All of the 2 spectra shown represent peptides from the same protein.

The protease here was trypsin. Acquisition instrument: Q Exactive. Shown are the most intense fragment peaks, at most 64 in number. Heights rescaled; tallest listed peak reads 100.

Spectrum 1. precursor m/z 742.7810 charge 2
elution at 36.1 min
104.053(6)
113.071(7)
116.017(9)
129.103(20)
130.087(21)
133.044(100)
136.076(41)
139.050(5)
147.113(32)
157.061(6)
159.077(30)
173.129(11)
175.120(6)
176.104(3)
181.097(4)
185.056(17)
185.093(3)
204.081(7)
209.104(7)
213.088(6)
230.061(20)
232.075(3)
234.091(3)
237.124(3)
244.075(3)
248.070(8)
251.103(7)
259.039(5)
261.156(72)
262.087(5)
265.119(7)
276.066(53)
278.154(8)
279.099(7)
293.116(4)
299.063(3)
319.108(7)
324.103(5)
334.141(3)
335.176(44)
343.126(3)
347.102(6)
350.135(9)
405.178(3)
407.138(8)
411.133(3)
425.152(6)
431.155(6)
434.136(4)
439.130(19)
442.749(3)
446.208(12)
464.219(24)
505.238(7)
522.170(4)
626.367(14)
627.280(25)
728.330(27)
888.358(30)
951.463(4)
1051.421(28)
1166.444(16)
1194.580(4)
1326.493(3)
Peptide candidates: {"SAC[Carbamidomethyl]DYC[Carbamidomethyl]TYEGMK": "99%"}
Matched peaks: 104.053 = M immonium, 129.103 = y1-H2O, 130.087 = y1-NH3, 133.044 = C(cam) immonium, 136.076 = Y immonium, 147.113 = y1, 159.077 = b2, 204.081 = int. AC[Carbamidomethyl]-CO, 232.075 = int. AC[Carbamidomethyl], 234.091 = int. C[Carbamidomethyl]T-CO, 237.124 = int. TY-CO, 244.075 = int. C[Carbamidomethyl]T-H2O, 248.070 = int. C[Carbamidomethyl]D-CO, 251.103 = int. DY-CO, 262.087 = int. C[Carbamidomethyl]T, 265.119 = int. TY, 276.066 = int. C[Carbamidomethyl]D, 278.154 = y2, 279.099 = int. DY, 293.116 = int. YE, 319.108 = b3, 324.103 = int. YC[Carbamidomethyl], 335.176 = y3, 347.102 = int. AC[Carbamidomethyl]D, 350.135 = int. YEG, 407.138 = int. YC[Carbamidomethyl]T-H2O, 425.152 = int. YC[Carbamidomethyl]T, 434.136 = b4, 439.130 = int. C[Carbamidomethyl]DY, 446.208 = y4-H2O, 464.219 = y4, 627.280 = y5, 728.330 = y6, 888.358 = y7, 1051.421 = y8, 1166.444 = y9, 1326.493 = y10

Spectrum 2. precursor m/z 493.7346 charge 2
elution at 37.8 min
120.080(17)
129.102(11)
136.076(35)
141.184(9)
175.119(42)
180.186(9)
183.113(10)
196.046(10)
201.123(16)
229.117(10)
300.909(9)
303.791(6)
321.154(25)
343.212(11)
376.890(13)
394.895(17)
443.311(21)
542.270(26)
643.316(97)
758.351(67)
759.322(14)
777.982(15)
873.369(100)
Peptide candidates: {"IDDTGFYR": "99%"}
Matched peaks: 120.080 = F immonium, 136.076 = Y immonium, 175.119 = y1, 201.123 = a2, 229.117 = b2, 321.154 = y2-NH3, 542.270 = y4, 643.316 = y5, 873.369 = y7

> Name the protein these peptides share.
Dihydropyrimidinase (HMPREF9195_02030, A0AA87TE55, Treponema medium).

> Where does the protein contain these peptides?
IDDTGFYR (161-168), SACDYCTYEGMK (419-430).

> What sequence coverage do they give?
The sequence coverage is 20 of 467 residues, equal to 4%.